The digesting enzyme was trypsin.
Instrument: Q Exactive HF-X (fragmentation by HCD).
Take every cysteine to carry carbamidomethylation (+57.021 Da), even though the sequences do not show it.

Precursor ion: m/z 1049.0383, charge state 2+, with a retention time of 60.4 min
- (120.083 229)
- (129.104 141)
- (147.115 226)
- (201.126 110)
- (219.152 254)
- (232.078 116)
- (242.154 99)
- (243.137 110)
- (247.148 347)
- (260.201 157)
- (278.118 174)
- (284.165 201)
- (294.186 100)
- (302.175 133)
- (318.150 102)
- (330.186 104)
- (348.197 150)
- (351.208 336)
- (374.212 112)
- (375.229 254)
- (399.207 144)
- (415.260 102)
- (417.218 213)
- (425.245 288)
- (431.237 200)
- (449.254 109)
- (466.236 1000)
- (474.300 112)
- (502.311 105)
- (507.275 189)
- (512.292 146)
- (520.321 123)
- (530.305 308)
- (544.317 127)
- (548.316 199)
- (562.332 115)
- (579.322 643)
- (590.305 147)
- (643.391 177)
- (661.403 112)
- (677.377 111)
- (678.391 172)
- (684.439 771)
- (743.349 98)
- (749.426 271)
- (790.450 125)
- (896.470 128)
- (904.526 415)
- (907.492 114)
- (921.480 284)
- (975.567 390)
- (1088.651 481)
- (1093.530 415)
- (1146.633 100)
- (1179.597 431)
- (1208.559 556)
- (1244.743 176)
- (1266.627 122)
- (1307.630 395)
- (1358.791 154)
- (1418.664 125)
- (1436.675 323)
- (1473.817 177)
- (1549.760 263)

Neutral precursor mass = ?
By the relation M = (m/z − 1.00728) × 2, M is 2096.062 Da.

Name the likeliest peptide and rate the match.
  VFTSLLEVDGDGDAVLN(deam)GFK	0.99

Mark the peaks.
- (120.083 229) F immonium
- (129.104 141) y1-H2O
- (147.115 226) y1
- (201.126 110) internal-SL
- (219.152 254) a2
- (232.078 116) unassigned
- (242.154 99) unassigned
- (243.137 110) internal-LE
- (247.148 347) b2
- (260.201 157) unassigned
- (278.118 174) unassigned
- (284.165 201) internal-TSL-H2O
- (294.186 100) y2
- (302.175 133) internal-TSL
- (318.150 102) unassigned
- (330.186 104) b3-H2O
- (348.197 150) b3
- (351.208 336) y3
- (374.212 112) unassigned
- (375.229 254) unassigned
- (399.207 144) unassigned
- (415.260 102) internal-TSLL
- (417.218 213) b4-H2O
- (425.245 288) unassigned
- (431.237 200) unassigned
- (449.254 109) unassigned
- (466.236 1000) y4
- (474.300 112) unassigned
- (502.311 105) unassigned
- (507.275 189) unassigned
- (512.292 146) unassigned
- (520.321 123) a5
- (530.305 308) b5-H2O
- (544.317 127) unassigned
- (548.316 199) b5
- (562.332 115) unassigned
- (579.322 643) y5
- (590.305 147) unassigned
- (643.391 177) b6-H2O
- (661.403 112) b6
- (677.377 111) unassigned
- (678.391 172) y6
- (684.439 771) unassigned
- (743.349 98) unassigned
- (749.426 271) y7
- (790.450 125) b7
- (896.470 128) unassigned
- (904.526 415) unassigned
- (907.492 114) unassigned
- (921.480 284) y9
- (975.567 390) unassigned
- (1088.651 481) unassigned
- (1093.530 415) y11
- (1146.633 100) unassigned
- (1179.597 431) unassigned
- (1208.559 556) y12
- (1244.743 176) unassigned
- (1266.627 122) unassigned
- (1307.630 395) y13
- (1358.791 154) unassigned
- (1418.664 125) y14-H2O
- (1436.675 323) y14
- (1473.817 177) unassigned
- (1549.760 263) y15

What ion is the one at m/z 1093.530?
m/z 1093.530: y11, the last 11 residues (GDGDAVLNGFK), charge 1+.

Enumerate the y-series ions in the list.
y1, y2, y3, y4, y5, y6, y7, y9, y11, y12, y13, y14 and y15.

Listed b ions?
b2, b3, b5, b6 and b7.

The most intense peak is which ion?
Identity of m/z 466.236: y4 - the last 4 residues (NGFK), charge 1+.